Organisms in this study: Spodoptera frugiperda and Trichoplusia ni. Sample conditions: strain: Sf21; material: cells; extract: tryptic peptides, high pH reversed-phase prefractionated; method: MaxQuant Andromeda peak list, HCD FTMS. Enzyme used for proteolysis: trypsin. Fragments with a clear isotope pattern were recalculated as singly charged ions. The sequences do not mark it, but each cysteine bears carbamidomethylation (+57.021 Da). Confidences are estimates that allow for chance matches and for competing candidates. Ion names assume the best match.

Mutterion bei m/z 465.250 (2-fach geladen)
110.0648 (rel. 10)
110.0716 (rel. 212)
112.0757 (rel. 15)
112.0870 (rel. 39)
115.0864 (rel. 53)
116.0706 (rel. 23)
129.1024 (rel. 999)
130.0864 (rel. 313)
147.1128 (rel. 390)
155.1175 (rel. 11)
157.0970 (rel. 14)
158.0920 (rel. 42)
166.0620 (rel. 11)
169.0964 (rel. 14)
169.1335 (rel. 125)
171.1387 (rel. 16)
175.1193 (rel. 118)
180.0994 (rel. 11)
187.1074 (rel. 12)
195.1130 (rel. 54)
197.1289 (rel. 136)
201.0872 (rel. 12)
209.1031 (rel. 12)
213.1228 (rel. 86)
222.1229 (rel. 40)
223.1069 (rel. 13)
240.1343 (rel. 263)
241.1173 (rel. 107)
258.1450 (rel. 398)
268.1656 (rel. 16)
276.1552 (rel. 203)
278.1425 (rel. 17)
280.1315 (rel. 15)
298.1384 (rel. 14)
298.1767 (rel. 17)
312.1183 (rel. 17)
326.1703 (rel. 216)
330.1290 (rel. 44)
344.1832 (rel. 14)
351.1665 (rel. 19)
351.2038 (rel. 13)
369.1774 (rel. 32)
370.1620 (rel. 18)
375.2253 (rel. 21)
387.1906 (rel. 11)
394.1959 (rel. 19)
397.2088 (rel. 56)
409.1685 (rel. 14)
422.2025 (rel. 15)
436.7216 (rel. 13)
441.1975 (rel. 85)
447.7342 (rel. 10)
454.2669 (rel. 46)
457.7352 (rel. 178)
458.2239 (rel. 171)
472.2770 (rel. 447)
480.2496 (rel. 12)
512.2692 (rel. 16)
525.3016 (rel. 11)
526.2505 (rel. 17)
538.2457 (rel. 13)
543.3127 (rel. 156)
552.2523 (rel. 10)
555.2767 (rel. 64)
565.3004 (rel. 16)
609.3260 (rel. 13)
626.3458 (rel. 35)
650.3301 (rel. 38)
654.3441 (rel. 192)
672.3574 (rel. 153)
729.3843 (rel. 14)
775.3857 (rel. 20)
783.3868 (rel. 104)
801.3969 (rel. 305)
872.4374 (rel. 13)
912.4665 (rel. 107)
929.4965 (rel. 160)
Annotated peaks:
- y1, 147.1128
- y2, 276.1552
- y3, 375.2253
- y4, 472.2770
- y5, 543.3127
- y6, 672.3574
- y7, 801.3969
- b2, 258.1450
- b3, 387.1906
- b4, 458.2239
- b5, 555.2767
- b5++, 278.1425
- b6, 654.3441
- b7, 783.3868
- y1-H2O, 129.1024
- y1-NH3, 130.0864
- y4-H2O, 454.2669
- y5-H2O, 525.3016
- b2-H2O, 240.1343
- b2-NH3, 241.1173
- b3-H2O, 369.1774
- b3-NH3, 370.1620
- b4-NH3, 441.1975
- b5-NH3, 538.2457
- a6, 626.3458
- precursor, 929.4965
- internal-AP, 169.0964
- internal-PV-CO, 169.1335
- internal-PV, 197.1289
- internal-EA, 201.0872
- internal-APV, 268.1656
- internal-EAP-H2O, 280.1315
- internal-EAP, 298.1384
- internal-EEA-H2O, 312.1183
- internal-PVE, 326.1703
- internal-EEA, 330.1290
- internal-EAPV, 397.2088
Assignment: KEEAPVEK
P(correct): 0.99
Modified residues: none
Formula: C40H68N10O15
Theoretical neutral mass: 928.4866 Da
Share of listed intensity explained: 80%
Cleavages seen: 7 of 7